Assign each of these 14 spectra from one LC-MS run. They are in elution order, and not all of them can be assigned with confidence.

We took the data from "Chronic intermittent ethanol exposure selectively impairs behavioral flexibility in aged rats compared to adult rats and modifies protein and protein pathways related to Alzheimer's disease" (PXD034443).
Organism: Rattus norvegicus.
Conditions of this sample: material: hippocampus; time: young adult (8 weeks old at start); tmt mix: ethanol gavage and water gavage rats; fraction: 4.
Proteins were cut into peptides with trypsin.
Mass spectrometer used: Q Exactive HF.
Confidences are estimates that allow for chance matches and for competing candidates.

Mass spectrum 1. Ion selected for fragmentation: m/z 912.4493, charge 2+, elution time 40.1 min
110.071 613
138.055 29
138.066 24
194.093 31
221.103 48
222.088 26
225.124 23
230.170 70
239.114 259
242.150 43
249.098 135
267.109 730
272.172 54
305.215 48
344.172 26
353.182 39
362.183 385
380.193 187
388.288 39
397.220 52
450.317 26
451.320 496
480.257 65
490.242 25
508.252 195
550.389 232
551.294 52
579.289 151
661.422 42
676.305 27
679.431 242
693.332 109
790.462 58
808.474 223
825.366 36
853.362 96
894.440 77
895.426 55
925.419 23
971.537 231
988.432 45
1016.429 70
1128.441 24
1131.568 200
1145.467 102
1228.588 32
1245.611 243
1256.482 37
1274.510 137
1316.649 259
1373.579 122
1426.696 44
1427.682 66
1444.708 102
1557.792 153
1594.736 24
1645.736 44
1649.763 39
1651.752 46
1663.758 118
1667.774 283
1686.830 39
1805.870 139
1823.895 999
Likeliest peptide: HELQANC(cam)YEEVK(tmtpro) [secure]
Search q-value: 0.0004
Order not fixed by the main ion series: none
Fragment ions:
immonium H: 110.071
a2: 239.114
int(LQ): 242.150
b2-18: 249.098
b2: 267.109
intact tag: 305.215
b3-18: 362.183
b3: 380.193
y1: 451.320
a4: 480.257
b4-18: 490.242
b4: 508.252
y2: 550.389
a5: 551.294
b5: 579.289
y3-18: 661.422
b6-17: 676.305
y3: 679.431
b6: 693.332
y4-18: 790.462
y4: 808.474
a7: 825.366
b7: 853.362
y5: 971.537
a8: 988.432
b8: 1016.429
b9-17: 1128.441
y6: 1131.568
b9: 1145.467
y7-17: 1228.588
y7: 1245.611
b10: 1274.510
y8: 1316.649
b11: 1373.579
y9-18: 1426.696
y9-17: 1427.682
y9: 1444.708
y10: 1557.792
y11: 1686.830
precursor: 1823.895

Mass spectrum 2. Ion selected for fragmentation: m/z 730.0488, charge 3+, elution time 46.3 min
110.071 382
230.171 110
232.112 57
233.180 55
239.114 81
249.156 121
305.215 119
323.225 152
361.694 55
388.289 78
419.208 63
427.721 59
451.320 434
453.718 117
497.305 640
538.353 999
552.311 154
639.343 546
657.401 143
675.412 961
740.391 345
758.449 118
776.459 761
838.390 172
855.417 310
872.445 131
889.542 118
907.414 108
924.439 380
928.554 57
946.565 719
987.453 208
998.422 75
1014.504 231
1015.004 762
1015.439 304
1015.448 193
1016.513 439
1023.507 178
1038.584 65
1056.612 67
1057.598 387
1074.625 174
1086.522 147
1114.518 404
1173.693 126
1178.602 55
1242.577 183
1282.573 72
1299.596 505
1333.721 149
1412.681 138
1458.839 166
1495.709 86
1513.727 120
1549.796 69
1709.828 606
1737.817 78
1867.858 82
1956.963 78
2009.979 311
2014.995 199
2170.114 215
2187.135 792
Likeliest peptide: unassigned

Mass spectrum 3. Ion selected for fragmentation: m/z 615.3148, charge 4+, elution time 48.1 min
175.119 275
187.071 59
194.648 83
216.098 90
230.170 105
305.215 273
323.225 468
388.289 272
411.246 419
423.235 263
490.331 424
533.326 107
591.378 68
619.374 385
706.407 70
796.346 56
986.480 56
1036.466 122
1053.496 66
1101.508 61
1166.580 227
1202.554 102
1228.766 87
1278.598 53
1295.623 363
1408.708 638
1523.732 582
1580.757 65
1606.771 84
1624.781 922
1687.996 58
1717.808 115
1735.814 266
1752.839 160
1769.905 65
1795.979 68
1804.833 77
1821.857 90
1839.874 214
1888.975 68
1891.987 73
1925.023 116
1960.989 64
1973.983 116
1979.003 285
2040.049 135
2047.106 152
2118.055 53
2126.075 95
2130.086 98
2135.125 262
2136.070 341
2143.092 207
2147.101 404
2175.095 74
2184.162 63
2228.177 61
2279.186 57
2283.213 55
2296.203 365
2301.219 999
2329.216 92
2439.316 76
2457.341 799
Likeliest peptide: (tmtpro)-KGESQTDIEITREEDFTR [probable] or K(tmtpro)GESQTDIEITREEDFTR [outside chance]
Order not fixed by the main ion series: K1-G2, T11-R12, E13-D15, F16-T17
Fragment ions, taking the likeliest candidate:
y1: 175.119
int(GE): 187.071
int(SQ): 216.098
intact tag: 305.215
y3: 423.235
b2: 490.331
a3: 591.378
b3: 619.374
b4: 706.407
y6: 796.346
y8-17: 1036.466
y8: 1053.496
y9: 1166.580
y10-17: 1278.598
y10: 1295.623
y11: 1408.708
y12: 1523.732
y13-18: 1606.771
y13: 1624.781
y14-17: 1735.814
y14: 1752.839
y15-18: 1821.857
y15: 1839.874

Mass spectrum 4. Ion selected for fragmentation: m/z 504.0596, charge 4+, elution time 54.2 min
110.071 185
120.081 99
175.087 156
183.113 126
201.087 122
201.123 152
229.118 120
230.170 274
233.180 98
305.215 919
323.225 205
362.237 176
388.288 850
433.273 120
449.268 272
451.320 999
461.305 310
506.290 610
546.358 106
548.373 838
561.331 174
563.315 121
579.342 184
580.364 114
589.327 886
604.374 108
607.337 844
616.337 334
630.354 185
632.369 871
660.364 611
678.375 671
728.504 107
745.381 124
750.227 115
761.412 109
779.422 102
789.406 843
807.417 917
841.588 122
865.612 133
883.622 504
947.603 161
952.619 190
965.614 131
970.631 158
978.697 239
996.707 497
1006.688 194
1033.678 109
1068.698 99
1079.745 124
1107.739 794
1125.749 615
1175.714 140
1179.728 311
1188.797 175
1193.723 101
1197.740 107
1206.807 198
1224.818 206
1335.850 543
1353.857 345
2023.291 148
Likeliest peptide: (tmtpro)-GSGTAE(-h2o)VELK(tmtpro)K(tmtpro) [uncertain] or (tmtpro)-GSGTAEVE(-h2o)LK(tmtpro)K(tmtpro) [outside chance]
Fragment ions, taking the likeliest candidate:
int(VE-28): 201.123
int(VE): 229.118
intact tag: 305.215
b1: 362.237
b2: 449.268
y1: 451.320
b3: 506.290
a4: 579.342
b4-18: 589.327
b4: 607.337
b5-18: 660.364
b5: 678.375
a6: 761.412
b6: 789.406
y2-18: 865.612
y2: 883.622
y3-18: 978.697
y3: 996.707
y4-18: 1107.739
y4: 1125.749
y5-18: 1206.807
y5: 1224.818
y6: 1335.850

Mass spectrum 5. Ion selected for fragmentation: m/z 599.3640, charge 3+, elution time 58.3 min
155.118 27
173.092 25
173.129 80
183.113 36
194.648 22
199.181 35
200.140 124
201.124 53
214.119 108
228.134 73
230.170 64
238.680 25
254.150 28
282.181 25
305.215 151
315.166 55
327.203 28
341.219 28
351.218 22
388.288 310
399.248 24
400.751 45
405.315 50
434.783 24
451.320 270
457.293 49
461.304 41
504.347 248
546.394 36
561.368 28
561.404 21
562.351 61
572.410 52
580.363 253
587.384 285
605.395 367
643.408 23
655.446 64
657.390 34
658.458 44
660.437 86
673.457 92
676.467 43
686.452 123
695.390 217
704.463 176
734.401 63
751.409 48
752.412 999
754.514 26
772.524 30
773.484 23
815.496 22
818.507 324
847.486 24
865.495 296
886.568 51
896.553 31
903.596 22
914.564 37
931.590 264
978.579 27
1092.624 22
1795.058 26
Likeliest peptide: K(tmtpro)ATVNLLGDEK(tmtpro) [secure]
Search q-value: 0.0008
Order not fixed by the main ion series: K1-A2
Fragment ions:
int(AT): 173.092
int(TV-28): 173.129
int(TV-18): 183.113
int(NL-28): 200.140
int(TV): 201.124
int(VN): 214.119
int(NL): 228.134
intact tag: 305.215
int(TVN): 315.166
int(VNL): 327.203
int(NLL): 341.219
b5-18(2+): 400.751
a1: 405.315
y1: 451.320
b6-18(2+): 457.293
b2: 504.347
y2-18: 562.351
y2: 580.363
b3-18: 587.384
b3: 605.395
a4: 676.467
b4-18: 686.452
y3: 695.390
b4: 704.463
y4-18: 734.401
y4: 752.412
b5: 818.507
y5-18: 847.486
y5: 865.495
a6: 903.596
b6-17: 914.564
b6: 931.590
y6: 978.579
y7: 1092.624

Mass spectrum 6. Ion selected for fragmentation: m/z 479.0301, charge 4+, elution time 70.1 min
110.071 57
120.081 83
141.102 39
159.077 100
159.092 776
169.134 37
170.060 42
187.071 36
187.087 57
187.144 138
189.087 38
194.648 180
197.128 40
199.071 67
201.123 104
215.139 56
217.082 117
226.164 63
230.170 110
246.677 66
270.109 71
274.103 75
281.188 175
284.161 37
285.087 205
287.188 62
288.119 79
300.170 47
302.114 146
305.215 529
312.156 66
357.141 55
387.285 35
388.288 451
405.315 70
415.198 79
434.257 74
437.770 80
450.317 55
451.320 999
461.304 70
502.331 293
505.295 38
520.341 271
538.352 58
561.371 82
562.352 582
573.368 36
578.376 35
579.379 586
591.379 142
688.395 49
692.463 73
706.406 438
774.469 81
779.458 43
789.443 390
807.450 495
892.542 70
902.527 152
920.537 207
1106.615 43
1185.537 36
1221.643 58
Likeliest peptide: K(tmtpro)SADTLWDIQK(tmtpro) [probable]
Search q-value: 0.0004
Order not fixed by the main ion series: K1-S2
Fragment ions:
int(SA): 159.077
immonium W: 159.092
int(AD): 187.071
int(TL-28): 187.144
int(DT-28): 189.087
int(TL-18): 197.128
int(DT-18): 199.071
int(TL): 215.139
int(DT): 217.082
y1(2+): 226.164
int(ADT-18): 270.109
int(SAD): 274.103
b3-18(2+): 287.188
int(ADT): 288.119
int(LW): 300.170
int(WD): 302.114
intact tag: 305.215
a1: 405.315
int(LWD): 415.198
y1: 451.320
b2-18: 502.331
b2: 520.341
y2-18: 561.371
y2-17: 562.352
b3-18: 573.368
y2: 579.379
b3: 591.379
b4-18: 688.395
y3: 692.463
b4: 706.406
a5: 779.458
b5-18: 789.443
b5: 807.450
a6: 892.542
b6-18: 902.527
b6: 920.537
b7: 1106.615
b8: 1221.643

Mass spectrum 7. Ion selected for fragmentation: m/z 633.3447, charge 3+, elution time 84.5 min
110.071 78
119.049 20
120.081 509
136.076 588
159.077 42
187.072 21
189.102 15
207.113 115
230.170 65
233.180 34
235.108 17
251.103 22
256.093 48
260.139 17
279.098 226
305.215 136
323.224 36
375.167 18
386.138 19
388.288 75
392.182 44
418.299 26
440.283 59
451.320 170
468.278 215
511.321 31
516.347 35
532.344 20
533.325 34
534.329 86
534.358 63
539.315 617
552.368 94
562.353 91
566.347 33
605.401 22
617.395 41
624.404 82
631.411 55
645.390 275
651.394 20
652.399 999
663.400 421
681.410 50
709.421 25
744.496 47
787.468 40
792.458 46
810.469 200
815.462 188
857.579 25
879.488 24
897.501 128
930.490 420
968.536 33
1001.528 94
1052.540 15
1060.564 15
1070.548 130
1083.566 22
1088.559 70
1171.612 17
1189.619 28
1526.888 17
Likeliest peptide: (tmtpro)-YALYDASFET(-h2o)K(tmtpro) [favoured] or (tmtpro)-YALYDASFE(-h2o)TK(tmtpro) [outside chance]
Fragment ions, taking the likeliest candidate:
immonium F: 120.081
immonium Y: 136.076
int(AS): 159.077
int(DA): 187.072
int(SF-28): 207.113
int(SF): 235.108
int(YD-28): 251.103
int(YD): 279.098
intact tag: 305.215
int(LYD): 392.182
a1: 440.283
y1: 451.320
b1: 468.278
a2: 511.321
y2-18: 516.347
y2: 534.358
b2: 539.315
a3: 624.404
y3-18: 645.390
b3: 652.399
y3: 663.400
a4: 787.468
y4-18: 792.458
y4: 810.469
b4: 815.462
y5-18: 879.488
y5: 897.501
b5: 930.490
y6: 968.536
b6: 1001.528
a7: 1060.564
b7-18: 1070.548
y7: 1083.566
b7: 1088.559

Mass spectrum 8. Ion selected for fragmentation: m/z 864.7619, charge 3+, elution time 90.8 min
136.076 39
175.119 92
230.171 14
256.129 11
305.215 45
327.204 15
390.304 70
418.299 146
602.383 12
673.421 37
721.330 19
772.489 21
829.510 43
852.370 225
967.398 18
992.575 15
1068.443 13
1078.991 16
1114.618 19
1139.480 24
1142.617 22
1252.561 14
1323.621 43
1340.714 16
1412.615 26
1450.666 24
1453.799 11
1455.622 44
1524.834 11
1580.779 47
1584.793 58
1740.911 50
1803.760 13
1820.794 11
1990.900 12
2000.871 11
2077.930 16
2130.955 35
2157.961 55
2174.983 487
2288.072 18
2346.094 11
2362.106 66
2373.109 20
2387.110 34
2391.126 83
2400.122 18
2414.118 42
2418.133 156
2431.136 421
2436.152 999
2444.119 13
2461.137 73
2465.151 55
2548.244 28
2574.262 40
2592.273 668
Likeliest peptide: no peptide assigned

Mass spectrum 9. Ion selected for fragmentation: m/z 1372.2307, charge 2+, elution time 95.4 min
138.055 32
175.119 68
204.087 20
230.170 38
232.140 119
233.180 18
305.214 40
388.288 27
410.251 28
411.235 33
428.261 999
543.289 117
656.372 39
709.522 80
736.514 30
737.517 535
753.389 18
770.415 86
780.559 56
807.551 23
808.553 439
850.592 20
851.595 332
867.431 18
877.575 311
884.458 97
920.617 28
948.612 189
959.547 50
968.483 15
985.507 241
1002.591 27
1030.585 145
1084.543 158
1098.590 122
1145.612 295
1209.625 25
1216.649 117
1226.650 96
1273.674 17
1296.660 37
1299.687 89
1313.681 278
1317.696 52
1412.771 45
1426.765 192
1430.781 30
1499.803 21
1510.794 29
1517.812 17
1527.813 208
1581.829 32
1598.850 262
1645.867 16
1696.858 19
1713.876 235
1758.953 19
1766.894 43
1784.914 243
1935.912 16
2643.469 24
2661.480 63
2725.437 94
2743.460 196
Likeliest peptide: (tmtpro)-K(tmtpro)AC(triox)ADATLSQITNNIDPVGR [probable]
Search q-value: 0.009
Order not fixed by the main ion series: P17-V18
Fragment ions:
y1: 175.119
y2: 232.140
intact tag: 305.214
y4-18: 410.251
y4-17: 411.235
y4: 428.261
y5: 543.289
y6: 656.372
a1: 709.522
b1: 737.517
y7-17: 753.389
y7: 770.415
a2: 780.559
b2: 808.553
y8-17: 867.431
y8: 884.458
b3: 959.547
y9-17: 968.483
y9: 985.507
a4: 1002.591
b4: 1030.585
y10: 1098.590
b5: 1145.612
y11-17: 1209.625
b6: 1216.649
y11: 1226.650
y12-17: 1296.660
b7-18: 1299.687
y12: 1313.681
b7: 1317.696
b8-18: 1412.771
y13: 1426.765
b8: 1430.781
b9-18: 1499.803
y14-17: 1510.794
b9: 1517.812
y14: 1527.813
y15-17: 1581.829
y15: 1598.850
b10: 1645.867
y16-17: 1696.858
y16: 1713.876
b11: 1758.953
y17-18: 1766.894
y17: 1784.914
y18: 1935.912
precursor: 2743.460

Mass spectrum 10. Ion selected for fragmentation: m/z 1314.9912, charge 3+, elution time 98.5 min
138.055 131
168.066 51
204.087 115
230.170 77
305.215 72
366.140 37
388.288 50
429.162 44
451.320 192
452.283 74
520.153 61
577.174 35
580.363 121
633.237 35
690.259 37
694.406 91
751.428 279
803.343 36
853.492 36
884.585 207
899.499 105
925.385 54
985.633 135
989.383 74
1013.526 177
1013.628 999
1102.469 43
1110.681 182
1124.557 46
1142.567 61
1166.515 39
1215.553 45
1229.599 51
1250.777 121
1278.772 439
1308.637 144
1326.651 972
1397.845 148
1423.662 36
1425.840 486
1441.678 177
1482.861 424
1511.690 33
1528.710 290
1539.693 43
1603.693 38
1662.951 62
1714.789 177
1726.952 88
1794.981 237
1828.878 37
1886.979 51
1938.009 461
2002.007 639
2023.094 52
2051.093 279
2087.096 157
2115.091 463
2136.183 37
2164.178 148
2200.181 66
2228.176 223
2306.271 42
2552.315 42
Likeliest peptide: (tmtpro)-FK(tmtpro)EPPAFGPM(ox)C(cam)DLLWSDPSEDFGNEK(tmtpro) via the M+1 peak [favoured] or (tmtpro)-FK(tmtpro)EPPAFGP(ox)MC(cam)DLLWSDPSEDFGNEK(tmtpro) via the M+1 peak [outside chance]
Fragment ions, taking the likeliest candidate:
intact tag: 305.215
int(DPSE): 429.162
y1: 451.320
b1: 452.283
int(PM(ox)C(cam)D): 520.153
y2: 580.363
int(PM(ox)C(cam)DL): 633.237
y3: 694.406
y4: 751.428
b2: 884.585
a3: 985.633
y6: 1013.526
b3: 1013.628
b4: 1110.681
y7-18: 1124.557
y7: 1142.567
y8: 1229.599
a6: 1250.777
b6: 1278.772
y9: 1326.651
a7: 1397.845
y10-18: 1423.662
b7: 1425.840
y10: 1441.678
b8: 1482.861
y11-17: 1511.690
y11: 1528.710
b10-64: 1662.951
y12: 1714.789
b10: 1726.952
b11: 1886.979
b12-64: 1938.009
b12: 2002.007
b13-64: 2051.093
a13: 2087.096
b13: 2115.091
b14-64: 2164.178
a14: 2200.181
b14: 2228.176
b17-64: 2552.315

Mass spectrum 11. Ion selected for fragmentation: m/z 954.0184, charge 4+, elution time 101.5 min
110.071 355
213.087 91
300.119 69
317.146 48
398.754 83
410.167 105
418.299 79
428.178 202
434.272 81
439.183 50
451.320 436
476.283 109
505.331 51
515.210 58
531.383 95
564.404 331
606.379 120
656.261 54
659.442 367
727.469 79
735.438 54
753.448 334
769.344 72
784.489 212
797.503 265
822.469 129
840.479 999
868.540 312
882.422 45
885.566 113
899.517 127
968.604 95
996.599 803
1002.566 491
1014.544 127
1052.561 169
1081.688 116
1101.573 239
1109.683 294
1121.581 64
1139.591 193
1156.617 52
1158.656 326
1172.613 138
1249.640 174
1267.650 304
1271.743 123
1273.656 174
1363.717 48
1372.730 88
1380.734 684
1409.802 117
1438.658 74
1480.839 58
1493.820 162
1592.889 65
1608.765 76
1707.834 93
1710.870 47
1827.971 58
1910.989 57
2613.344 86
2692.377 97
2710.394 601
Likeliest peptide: (tmtpro)-SIVDAYVLLNLGDSVTTDHISPAGNIARNSPAAR via the M+1 peak [outside chance] or (tmtpro)-DIVNMVMHHDRFK(tmtpro)VFADYEEYIK(tmtpro) via the M+1 peak [outside chance]
Fragment ions, taking the likeliest candidate:
immonium H: 110.071
b2: 505.331
y10-17: 1052.561
y25(2+): 1267.650
y14-18: 1363.717
y27(2+): 1380.734
y33(2+): 1710.870

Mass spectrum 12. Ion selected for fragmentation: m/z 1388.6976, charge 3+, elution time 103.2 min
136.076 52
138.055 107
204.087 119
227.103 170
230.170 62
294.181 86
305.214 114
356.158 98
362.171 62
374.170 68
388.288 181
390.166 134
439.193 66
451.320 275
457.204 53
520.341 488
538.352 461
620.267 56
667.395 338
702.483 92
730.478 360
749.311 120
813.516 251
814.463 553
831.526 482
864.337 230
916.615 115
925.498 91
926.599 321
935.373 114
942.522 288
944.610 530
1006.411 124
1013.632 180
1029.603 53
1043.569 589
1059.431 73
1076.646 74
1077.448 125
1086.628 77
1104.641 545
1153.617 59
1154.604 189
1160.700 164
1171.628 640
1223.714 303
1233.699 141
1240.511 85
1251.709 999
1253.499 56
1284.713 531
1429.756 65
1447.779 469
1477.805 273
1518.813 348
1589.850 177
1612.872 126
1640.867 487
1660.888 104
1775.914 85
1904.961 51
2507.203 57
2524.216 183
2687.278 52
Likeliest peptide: K(tmtpro)SPLTIC(cam)FPEYPGSNTYEDAAAYIQTQFESK(tmtpro) [secure]
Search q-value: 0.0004
Order not fixed by the main ion series: K1-S2, P3-L4, P9-E10, P12-Y17
Fragment ions:
immonium Y: 136.076
int(PE): 227.103
intact tag: 305.214
int(PGSN): 356.158
int(FPE): 374.170
int(PEY): 390.166
y1: 451.320
int(PGSNT): 457.204
b2: 520.341
y2: 538.352
int(PGSNTY): 620.267
y3: 667.395
a4: 702.483
b4: 730.478
b5-18: 813.516
y4: 814.463
b5: 831.526
a6: 916.615
y5-17: 925.498
b6-18: 926.599
y5: 942.522
b6: 944.610
y6: 1043.569
a7: 1076.646
b7-18: 1086.628
b7: 1104.641
y7-18: 1153.617
y7-17: 1154.604
y7: 1171.628
a8: 1223.714
b8-18: 1233.699
b8: 1251.709
y8: 1284.713
y9-18: 1429.756
y9: 1447.779
b10: 1477.805
y10: 1518.813
y11: 1589.850
a11: 1612.872
b11: 1640.867
y12: 1660.888
y13: 1775.914
y14: 1904.961
y20-17: 2507.203
y20: 2524.216
y21: 2687.278

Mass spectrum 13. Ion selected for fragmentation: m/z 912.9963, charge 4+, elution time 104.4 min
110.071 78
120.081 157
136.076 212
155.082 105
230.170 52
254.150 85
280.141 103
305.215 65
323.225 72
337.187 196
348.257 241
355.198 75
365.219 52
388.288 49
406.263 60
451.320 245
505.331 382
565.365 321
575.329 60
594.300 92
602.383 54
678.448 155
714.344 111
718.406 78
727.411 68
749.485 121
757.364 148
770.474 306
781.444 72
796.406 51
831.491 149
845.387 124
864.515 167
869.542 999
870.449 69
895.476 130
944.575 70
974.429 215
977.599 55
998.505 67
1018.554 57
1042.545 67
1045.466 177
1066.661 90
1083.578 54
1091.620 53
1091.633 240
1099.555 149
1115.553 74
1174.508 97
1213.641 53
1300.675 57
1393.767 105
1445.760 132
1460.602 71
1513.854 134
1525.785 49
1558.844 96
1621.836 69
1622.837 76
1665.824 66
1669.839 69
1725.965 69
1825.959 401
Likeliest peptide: (tmtpro)-TVPPAVPGVTFLSGGQSEEEASINLN(deam)AINK(tmtpro) [probable]
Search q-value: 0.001
Order not fixed by the main ion series: P4-A5, P7-I23
Fragment ions:
immonium F: 120.081
int(VPG): 254.150
intact tag: 305.215
int(PGVT): 355.198
int(VPPA): 365.219
b1: 406.263
y1: 451.320
b2: 505.331
y2: 565.365
b3: 602.383
y3: 678.448
y4: 749.485
b5: 770.474
y5: 864.515
b6: 869.542
y6: 977.599
y7: 1091.633

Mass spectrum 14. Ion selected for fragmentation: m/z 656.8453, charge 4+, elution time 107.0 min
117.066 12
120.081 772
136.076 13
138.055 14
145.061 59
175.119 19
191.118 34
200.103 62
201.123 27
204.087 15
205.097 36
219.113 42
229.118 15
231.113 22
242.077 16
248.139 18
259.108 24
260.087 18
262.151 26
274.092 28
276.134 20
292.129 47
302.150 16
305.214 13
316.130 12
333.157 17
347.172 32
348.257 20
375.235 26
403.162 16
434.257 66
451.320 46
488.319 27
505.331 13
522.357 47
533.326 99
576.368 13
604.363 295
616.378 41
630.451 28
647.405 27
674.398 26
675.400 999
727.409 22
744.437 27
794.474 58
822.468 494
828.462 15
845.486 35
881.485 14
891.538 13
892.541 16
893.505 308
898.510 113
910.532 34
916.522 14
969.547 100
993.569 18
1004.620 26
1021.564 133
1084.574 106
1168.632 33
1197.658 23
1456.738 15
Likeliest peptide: unidentified